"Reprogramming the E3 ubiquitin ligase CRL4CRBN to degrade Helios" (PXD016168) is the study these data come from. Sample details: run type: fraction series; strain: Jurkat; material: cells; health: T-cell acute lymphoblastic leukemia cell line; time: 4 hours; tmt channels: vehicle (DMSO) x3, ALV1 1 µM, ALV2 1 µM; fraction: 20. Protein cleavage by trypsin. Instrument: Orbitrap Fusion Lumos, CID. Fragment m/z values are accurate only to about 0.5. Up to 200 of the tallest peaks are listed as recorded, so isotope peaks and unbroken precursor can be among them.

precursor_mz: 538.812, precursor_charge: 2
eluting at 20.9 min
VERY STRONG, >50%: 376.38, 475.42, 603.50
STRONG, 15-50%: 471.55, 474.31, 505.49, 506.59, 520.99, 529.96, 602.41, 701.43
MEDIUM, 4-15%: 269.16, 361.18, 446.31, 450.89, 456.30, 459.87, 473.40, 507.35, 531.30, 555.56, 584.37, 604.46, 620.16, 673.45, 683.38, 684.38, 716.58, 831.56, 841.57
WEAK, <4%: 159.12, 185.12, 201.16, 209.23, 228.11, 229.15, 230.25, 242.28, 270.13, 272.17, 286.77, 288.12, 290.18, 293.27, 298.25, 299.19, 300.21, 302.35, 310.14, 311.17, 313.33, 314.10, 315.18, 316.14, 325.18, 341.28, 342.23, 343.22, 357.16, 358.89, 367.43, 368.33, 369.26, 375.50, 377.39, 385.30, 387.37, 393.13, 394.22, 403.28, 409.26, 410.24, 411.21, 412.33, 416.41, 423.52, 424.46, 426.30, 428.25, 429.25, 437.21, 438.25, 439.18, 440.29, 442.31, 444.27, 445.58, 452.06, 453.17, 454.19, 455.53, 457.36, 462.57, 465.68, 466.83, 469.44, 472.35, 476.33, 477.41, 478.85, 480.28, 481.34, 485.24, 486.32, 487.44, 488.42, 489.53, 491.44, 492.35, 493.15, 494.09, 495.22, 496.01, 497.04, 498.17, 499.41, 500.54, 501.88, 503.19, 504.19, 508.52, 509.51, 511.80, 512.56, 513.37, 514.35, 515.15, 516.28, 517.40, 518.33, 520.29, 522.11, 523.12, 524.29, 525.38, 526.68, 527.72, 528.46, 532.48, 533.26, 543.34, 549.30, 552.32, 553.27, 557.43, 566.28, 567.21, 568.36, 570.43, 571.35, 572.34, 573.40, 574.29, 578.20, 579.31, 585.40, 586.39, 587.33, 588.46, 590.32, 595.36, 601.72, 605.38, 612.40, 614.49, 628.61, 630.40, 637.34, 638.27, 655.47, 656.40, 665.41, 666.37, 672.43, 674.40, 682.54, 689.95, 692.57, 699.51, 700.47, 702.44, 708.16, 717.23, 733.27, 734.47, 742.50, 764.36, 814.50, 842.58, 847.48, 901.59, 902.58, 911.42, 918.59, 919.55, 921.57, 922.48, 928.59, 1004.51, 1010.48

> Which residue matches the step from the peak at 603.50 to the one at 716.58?
The gap equals 113.08 and corresponds to leucine or isoleucine (L/I), which has a residue mass of 113.08.

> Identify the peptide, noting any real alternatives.
ASSDIQVK[+229.1629]
Estimated probability: 0.99
Other possibilities: none in contention

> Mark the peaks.
b4-H2O at 343.22, y4(2+) at 358.89, b4 at 361.18, y1 at 376.38, y1 iso1 at 377.39, a5 at 446.31, b5-H2O at 456.30, b5-H2O iso1 at 457.36, y6(2+) at 459.87, b5 at 474.31, y2 at 475.42, y2 iso1 at 476.33, parent-H2O(2+) at 529.96, b6-H2O at 584.37, b6 at 602.41, y3 at 603.50, y3 iso1 at 604.46, a7 at 673.45, b7-H2O at 683.38, b7 at 701.43, b7 iso1 at 702.44, y4 at 716.58, y5 at 831.56, y6 at 918.59, y6 iso1 at 919.55